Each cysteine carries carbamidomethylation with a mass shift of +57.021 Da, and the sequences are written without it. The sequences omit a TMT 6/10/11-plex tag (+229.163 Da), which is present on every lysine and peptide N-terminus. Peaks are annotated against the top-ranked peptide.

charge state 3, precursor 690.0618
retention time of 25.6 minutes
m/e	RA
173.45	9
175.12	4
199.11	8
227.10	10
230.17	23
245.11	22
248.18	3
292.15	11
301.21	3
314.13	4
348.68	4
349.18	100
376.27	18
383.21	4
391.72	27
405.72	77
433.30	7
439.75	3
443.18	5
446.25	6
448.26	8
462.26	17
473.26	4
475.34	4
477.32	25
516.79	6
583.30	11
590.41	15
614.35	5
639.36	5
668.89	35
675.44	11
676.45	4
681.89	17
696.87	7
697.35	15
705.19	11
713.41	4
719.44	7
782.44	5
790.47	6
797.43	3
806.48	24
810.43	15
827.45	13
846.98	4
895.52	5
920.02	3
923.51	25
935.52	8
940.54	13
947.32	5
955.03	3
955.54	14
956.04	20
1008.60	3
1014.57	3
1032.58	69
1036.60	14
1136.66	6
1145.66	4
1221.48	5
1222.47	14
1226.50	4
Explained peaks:
376.27	y1
477.32	y2
590.41	y3
719.44	y4
806.48	y5
935.52	y6
1032.58	y7
516.79	y7^2
1145.66	y8
446.25	b2
583.30	b3
292.15	b3^2
349.18	b4^2
810.43	b5
405.72	b5^2
923.51	b6
462.26	b6^2
1036.60	b7
1014.57	y7-H2O
895.52	a6
1008.60	a7
199.11	internal PE-CO
227.10	internal PE
314.13	internal PES
443.18	internal PESE
230.17	whole tag
Assignment: TDHNLLIPESELTK - 99%
Modified residues: only the fixed ones
Formula: C86[13C]8H156N20[15N]2O29
Monoisotopic mass: 2067.1618 Da

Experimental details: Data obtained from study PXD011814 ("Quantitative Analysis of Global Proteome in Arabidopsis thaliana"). The biological source of the sample is Arabidopsis thaliana. Recorded for this sample: material: seedling. Cleaved with trypsin. Measured on Q Exactive (HCD).